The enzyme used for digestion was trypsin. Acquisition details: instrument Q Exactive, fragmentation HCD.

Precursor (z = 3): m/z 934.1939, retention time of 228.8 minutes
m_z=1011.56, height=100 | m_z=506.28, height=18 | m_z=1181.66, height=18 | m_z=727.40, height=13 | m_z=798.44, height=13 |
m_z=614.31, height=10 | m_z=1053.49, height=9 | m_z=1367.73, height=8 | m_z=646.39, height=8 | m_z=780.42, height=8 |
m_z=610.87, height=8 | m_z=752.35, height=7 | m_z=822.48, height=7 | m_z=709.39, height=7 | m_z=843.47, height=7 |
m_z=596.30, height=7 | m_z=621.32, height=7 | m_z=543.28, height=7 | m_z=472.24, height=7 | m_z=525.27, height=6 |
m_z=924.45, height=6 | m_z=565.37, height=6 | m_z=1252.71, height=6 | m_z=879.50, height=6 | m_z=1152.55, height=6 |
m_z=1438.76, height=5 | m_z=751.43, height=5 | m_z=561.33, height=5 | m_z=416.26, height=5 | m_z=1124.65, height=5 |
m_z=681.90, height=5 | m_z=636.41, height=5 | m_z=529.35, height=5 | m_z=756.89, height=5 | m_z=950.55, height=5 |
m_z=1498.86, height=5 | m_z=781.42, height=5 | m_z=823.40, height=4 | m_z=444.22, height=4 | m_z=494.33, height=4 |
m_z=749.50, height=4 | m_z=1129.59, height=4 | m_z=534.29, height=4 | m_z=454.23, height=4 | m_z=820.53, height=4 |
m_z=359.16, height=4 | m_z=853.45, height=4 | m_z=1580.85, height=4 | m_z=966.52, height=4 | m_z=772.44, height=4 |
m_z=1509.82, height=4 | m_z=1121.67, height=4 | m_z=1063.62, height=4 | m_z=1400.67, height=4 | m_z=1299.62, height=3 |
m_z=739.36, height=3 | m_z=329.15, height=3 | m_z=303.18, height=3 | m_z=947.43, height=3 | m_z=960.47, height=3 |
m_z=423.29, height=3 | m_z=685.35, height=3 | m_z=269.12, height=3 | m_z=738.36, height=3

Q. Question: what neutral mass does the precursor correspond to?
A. 2799.560 Da, i.e. (m/z − 1.00728) × 3.

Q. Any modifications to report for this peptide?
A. No, nothing to report.

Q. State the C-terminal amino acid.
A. R = arginine.

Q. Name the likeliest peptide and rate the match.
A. TAADLAALAPLLVAAADAGLPAAQDILQR
Match probability: 99%

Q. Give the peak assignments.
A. 303.18 (y2), 329.15 (internal-AAAD), 359.16 (b4), 416.26 (y3), 423.29 (internal-PLLV), 454.23 (b5-H2O), 472.24 (b5), 494.33 (internal-PLLVA), 506.28 (y9^2), 525.27 (b6-H2O), 529.35 (y4), 543.28 (b6), 565.37 (internal-PLLVAA), 596.30 (b7-H2O), 614.31 (b7), 709.39 (b8-H2O), 727.40 (b8), 772.44 (y6), 780.42 (b9-H2O), 798.44 (b9), 843.47 (y7), 1011.56 (y9), 1121.67 (b12), 1124.65 (y10), 1181.66 (y11), 1252.71 (y12), 1367.73 (y13), 1438.76 (y14), 1509.82 (y15), 1580.85 (y16)

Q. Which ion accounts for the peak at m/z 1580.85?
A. The peak at m/z 1580.85 is y16: the last 16 residues (AAADAGLPAAQDILQR), charge 1+.